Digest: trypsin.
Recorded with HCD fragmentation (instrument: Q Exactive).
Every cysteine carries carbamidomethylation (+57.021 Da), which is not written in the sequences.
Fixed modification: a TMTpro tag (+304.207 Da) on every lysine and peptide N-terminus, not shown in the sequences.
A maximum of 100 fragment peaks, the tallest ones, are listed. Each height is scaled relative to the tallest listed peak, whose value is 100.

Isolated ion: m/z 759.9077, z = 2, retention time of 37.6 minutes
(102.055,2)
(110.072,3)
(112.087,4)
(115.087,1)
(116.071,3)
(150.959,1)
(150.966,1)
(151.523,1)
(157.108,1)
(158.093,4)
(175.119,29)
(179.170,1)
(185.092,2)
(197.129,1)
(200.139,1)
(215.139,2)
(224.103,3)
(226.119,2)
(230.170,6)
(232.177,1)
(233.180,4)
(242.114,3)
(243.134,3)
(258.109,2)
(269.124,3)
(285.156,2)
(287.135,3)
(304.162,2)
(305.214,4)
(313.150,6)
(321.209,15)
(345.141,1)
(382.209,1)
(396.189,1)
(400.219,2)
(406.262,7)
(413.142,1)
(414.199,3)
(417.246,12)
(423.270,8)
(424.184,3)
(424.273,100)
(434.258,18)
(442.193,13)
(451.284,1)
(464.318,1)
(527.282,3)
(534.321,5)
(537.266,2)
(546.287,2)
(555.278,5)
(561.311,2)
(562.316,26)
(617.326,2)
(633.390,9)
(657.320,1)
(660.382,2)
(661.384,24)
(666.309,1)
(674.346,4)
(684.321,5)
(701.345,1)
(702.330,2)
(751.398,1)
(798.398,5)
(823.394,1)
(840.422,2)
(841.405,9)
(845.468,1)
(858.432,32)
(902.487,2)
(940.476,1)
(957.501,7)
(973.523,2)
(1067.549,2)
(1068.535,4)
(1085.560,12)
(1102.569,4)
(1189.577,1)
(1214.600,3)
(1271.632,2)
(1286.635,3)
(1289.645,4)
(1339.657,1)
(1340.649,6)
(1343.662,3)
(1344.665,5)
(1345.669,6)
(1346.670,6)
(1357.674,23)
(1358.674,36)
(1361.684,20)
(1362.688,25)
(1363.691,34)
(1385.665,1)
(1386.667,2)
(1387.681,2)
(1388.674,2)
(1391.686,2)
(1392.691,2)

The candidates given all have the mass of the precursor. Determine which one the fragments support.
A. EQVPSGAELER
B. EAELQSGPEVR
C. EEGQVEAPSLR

Answer: A

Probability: 99%
Ions assigned: 102.055 immonium E, 112.087 immonium R-NH3, 157.108 y1-H2O, 158.093 y1-NH3, 175.119 y1, 224.103 int PSG-H2O, 242.114 int PSG, 258.109 int GAE, 287.135 y2-NH3, 304.162 y2, 305.214 intact tag, 313.150 int PSGA, 345.141 int SGAE, 400.219 y3-NH3, 406.262 a1, 417.246 y3, 434.258 b1, 442.193 int PSGAE, 534.321 a2, 546.287 y4, 555.278 int PSGAEL, 562.316 b2, 617.326 y5, 633.390 a3, 657.320 y6-NH3, 661.384 b3, 674.346 y6, 751.398 precursor-NH3(2+), 840.422 y8-H2O, 841.405 y8-NH3, 845.468 b5, 858.432 y8, 902.487 b6, 940.476 y9-NH3, 957.501 y9, 973.523 b7, 1067.549 y10-H2O, 1068.535 y10-NH3, 1085.560 y10, 1102.569 b8